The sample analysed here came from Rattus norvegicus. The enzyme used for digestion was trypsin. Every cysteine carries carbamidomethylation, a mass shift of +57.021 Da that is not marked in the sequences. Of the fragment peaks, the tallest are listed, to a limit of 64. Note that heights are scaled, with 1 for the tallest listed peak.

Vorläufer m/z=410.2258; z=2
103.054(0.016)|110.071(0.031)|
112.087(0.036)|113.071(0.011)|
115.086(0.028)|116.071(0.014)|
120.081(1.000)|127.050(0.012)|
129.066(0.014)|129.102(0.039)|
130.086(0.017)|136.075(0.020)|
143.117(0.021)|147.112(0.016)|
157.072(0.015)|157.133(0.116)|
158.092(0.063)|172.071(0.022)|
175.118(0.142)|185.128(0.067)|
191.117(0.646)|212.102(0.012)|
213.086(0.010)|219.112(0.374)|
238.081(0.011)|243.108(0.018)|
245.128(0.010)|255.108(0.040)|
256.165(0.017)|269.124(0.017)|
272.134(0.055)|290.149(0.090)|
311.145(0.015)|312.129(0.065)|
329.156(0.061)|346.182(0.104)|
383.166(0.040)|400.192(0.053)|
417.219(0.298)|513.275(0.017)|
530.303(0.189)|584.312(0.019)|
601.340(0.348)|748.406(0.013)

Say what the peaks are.
175.118 → y1 +R
346.182 → y3 +GN
417.219 → y4 +A
530.303 → y5 +L
601.340 → y6 +A
748.406 → y7 +F
219.112 → b2 +AF
290.149 → b3 +A
158.092 → y1-NH3
329.156 → y3-NH3
400.192 → y4-NH3
584.312 → y6-NH3
191.117 → a2
129.066 → AG internal
157.133 → AL-CO internal
172.071 → GN internal
185.128 → AL internal
243.108 → AGN internal
256.165 → ALA internal
112.087 → imm R-NH3
120.081 → imm F

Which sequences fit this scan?
AFALAGNR
Assignment confidence: high, 99%
Competing matches: none

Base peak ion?
m/z 120.081 corresponds to imm F, i.e. the immonium ion of phenylalanine.

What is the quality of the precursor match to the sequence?
We calculate m/z 410.2272, so the error is -3.5 ppm.

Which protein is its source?
Alpha-1-macroglobulin (A1m, Q63041), residues 1167 to 1174; it is shared, with other genes numbering 1.